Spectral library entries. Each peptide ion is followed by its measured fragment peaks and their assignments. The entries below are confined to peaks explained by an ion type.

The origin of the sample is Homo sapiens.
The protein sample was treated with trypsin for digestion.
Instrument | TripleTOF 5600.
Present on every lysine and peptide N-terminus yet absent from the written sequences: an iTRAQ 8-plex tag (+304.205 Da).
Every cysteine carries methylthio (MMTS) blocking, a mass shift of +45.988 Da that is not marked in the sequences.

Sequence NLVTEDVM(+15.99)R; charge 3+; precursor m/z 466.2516
```text
102.057,6.2 = immonium E
175.120,22.9 = y1
305.212,13.6 = intact tag
357.225,18.0 = y3-CH4SO
391.253,10.0 = a1
419.254,100.0 = b1
421.226,6.6 = y3
472.256,17.1 = y4-CH4SO
504.346,25.8 = a2
532.336,65.8 = b2
631.405,5.0 = b3
665.296,3.9 = y5
702.344,41.7 = y6-CH4SO
766.341,21.6 = y6
865.424,1.2 = y7
```
Estimated confidence: firm, 99%

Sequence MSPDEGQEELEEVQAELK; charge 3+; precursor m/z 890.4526
```text
436.253,56.6 = b1
451.321,100.0 = y1
523.286,77.3 = b2
564.398,92.2 = y2
676.427,23.1 = y3-NH3
693.444,26.3 = y3
735.364,30.8 = b4
745.368,15.4 = y17^3
764.475,23.5 = y4
875.523,23.1 = y5-NH3
892.529,61.5 = y5
1031.458,15.4 = b7-H2O
1049.497,7.7 = b7
1120.630,15.4 = y7
1307.585,53.8 = b9
1549.676,8.2 = b11
```
Estimated confidence: firm, 99%

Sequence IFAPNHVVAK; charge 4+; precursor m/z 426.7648
```text
110.072,41.3 = immonium H
305.210,96.0 = intact tag
349.164,37.2 = internal-PNH
390.299,17.1 = a1
418.293,100.0 = b1
420.195,5.5 = internal-APNH
429.284,5.0 = y5^2
448.231,14.0 = internal-PNHV
451.317,45.9 = y1
522.354,39.8 = y2
534.830,9.4 = y7^2
537.370,8.9 = a2
565.360,42.7 = b2
621.420,47.8 = y3
720.493,16.3 = y4
857.549,4.6 = y5
1051.617,3.9 = y7-NH3
1139.691,5.5 = y8
1286.764,3.7 = y9
```
Estimated confidence: firm, 99%